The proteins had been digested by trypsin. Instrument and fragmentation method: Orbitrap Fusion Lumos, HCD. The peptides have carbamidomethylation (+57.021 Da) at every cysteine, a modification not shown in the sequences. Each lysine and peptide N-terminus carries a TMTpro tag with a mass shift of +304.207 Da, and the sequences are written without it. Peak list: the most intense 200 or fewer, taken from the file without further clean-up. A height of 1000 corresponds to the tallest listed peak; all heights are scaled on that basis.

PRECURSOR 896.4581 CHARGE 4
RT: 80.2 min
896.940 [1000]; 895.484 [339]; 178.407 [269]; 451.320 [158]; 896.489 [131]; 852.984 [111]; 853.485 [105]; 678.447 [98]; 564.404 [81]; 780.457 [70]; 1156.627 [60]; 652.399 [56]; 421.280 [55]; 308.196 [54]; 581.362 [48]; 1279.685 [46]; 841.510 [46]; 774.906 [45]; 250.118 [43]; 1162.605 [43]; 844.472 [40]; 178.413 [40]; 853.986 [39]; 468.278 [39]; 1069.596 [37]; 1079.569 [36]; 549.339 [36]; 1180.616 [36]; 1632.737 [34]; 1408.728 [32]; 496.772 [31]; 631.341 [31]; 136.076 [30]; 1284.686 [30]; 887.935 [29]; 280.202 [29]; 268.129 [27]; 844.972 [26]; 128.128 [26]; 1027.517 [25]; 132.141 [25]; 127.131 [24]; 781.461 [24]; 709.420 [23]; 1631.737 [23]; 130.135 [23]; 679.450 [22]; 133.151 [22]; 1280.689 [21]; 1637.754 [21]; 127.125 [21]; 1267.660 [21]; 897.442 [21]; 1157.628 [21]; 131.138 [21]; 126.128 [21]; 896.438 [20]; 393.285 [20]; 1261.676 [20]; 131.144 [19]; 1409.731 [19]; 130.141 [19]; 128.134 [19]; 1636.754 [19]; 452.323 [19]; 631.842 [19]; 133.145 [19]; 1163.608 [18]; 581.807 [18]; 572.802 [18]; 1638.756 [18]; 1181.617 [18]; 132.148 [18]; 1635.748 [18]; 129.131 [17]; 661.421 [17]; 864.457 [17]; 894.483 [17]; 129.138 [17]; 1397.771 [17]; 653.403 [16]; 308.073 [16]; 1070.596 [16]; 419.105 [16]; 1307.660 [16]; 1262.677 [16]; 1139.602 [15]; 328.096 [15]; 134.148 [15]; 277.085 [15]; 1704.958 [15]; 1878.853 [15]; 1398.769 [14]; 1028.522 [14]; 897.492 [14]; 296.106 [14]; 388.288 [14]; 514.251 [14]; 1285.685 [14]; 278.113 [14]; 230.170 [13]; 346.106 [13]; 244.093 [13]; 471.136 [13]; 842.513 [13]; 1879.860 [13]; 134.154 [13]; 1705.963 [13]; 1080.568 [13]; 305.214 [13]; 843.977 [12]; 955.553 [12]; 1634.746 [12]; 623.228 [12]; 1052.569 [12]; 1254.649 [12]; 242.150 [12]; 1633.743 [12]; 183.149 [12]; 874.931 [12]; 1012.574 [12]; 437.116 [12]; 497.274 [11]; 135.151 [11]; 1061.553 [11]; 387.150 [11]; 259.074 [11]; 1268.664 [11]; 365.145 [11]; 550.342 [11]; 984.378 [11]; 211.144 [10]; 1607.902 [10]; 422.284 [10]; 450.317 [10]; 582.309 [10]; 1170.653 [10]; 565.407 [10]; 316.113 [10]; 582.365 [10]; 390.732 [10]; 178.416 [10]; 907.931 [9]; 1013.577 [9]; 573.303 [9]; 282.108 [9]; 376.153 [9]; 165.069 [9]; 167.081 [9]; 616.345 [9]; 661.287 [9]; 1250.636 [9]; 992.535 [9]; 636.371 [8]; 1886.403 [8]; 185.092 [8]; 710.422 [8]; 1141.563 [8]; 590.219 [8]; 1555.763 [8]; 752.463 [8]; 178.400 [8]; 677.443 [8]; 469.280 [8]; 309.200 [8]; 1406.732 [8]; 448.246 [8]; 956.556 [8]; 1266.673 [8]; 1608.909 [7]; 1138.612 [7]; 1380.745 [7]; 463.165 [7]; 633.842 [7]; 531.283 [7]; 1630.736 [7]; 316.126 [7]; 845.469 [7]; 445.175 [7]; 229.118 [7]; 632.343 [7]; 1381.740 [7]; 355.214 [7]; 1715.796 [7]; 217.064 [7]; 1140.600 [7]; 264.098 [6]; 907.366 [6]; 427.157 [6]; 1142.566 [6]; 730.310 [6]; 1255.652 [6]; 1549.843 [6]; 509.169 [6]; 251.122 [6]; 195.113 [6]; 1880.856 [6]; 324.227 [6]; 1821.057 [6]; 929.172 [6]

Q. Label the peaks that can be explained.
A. 126.13 (tag reporter) | 127.13 (tag reporter) | 127.13 (tag reporter) | 128.13 (tag reporter) | 128.13 (tag reporter) | 129.13 (tag reporter) | 129.14 (tag reporter) | 130.14 (tag reporter) | 130.14 (tag reporter) | 131.14 (tag reporter) | 131.14 (tag reporter) | 132.14 (tag reporter) | 132.15 (tag reporter) | 133.15 (tag reporter) | 133.15 (tag reporter) | 134.15 (tag reporter) | 134.15 (tag reporter) | 135.15 (tag reporter) | 136.08 (Imm-Y) | 167.08 (internal-PS-H2O) | 183.15 (internal-PI-CO) | 185.09 (internal-PS) | 195.11 (internal-PP) | 211.14 (internal-PI) | 229.12 (internal-VE) | 242.15 (internal-IQ) | 244.09 (internal-GAD) | 250.12 (internal-NY-CO) | 251.12 (internal-NY-CO isotope) | 259.07 (internal-EM(+15.99)-H2O) | 277.09 (internal-EM(+15.99)) | 278.11 (internal-NY) | 305.21 (whole tag) | 308.07 (internal-M(+15.99)C) | 308.20 (internal-PPI) | 309.20 (internal-PPI isotope) | 316.13 (internal-SGGN) | 324.23 (internal-PII) | 376.15 (internal-VEM(+15.99)) | 419.11 (internal-EM(+15.99)C-H2O) | 421.28 (internal-PPII) | 422.28 (internal-PPII isotope) | 437.12 (internal-EM(+15.99)C) | 451.32 (y1) | 452.32 (y1 isotope) | 468.28 (b1) | 469.28 (b1 isotope) | 471.14 (internal-M(+15.99)CY) | 514.25 (internal-PSTVE) | 549.34 (internal-PPIIQ) | 550.34 (internal-PPIIQ isotope) | 564.40 (y2) | 565.41 (y2 isotope) | 581.36 (b2) | 582.37 (b2 isotope) | 633.84 (y9-H2O^2+) | 636.37 (internal-PPIIQS) | 652.40 (b3) | 653.40 (b3 isotope) | 661.29 (internal-PSTVEM(+15.99)) | 661.42 (y3-NH3) | 678.45 (y3) | 679.45 (y3 isotope) | 709.42 (b4) | 710.42 (b4 isotope) | 752.46 (a5) | 780.46 (b5) | 781.46 (b5 isotope) | 841.51 (y4) | 842.51 (y4 isotope) | 843.98 (y13-H2O^2+) | 844.47 (y13-NH3^2+) | 844.97 (y13-NH3^2+ isotope) | 845.47 (y13-NH3^2+ 2nd isotope) | 852.98 (y13^2+) | 853.49 (y13^2+ isotope) | 853.99 (y13^2+ 2nd isotope) | 955.55 (y5) | 956.56 (y5 isotope) | 992.54 (b7) | 1012.57 (y6) | 1013.58 (y6 isotope) | 1052.57 (y7-NH3) | 1061.55 (b8-H2O) | 1069.60 (y7) | 1070.60 (y7 isotope) | 1079.57 (b8) | 1080.57 (b8 isotope) | 1138.61 (y8-H2O) | 1139.60 (y8-NH3) | 1140.60 (y8-NH3 isotope) | 1156.63 (y8) | 1157.63 (y8 isotope) | 1162.61 (b9-H2O) | 1163.61 (b9-H2O isotope) | 1180.62 (b9) | 1181.62 (b9 isotope) | 1261.68 (b10-H2O) | 1262.68 (b10-H2O isotope) | 1266.67 (y9-H2O) | 1267.66 (y9-NH3) | 1268.66 (y9-NH3 isotope) | 1279.69 (b10) | 1280.69 (b10 isotope) | 1284.69 (y9) | 1285.69 (y9 isotope) | 1380.75 (y10-NH3) | 1381.74 (y10-NH3 isotope) | 1397.77 (y10) | 1398.77 (y10 isotope) | 1408.73 (b11) | 1409.73 (b11 isotope) | 1555.76 (b12) | 1607.90 (y12) | 1608.91 (y12 isotope) | 1704.96 (y13) | 1705.96 (y13 isotope) | 1715.80 (b13) | 1878.85 (b14) | 1879.86 (b14 isotope) | 1880.86 (b14 2nd isotope)

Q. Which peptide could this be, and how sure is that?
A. YLAGADPSTVEM(+15.99)CYPPIIQSGGNYNLK [99%]

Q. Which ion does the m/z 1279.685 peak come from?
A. The signal at m/z 1279.685 corresponds to b10, namely the first 10 residues (YLAGADPSTV), charge 1+.

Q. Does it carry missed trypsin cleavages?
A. No missed cleavages.

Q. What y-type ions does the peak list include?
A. y1, y2, y3, y4, y5, y6, y7, y8, y9, y10, y12 and y13.

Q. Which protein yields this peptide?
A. FACT complex subunit SPT16 (SUPT16H, Q9Y5B9), residues 230 to 256.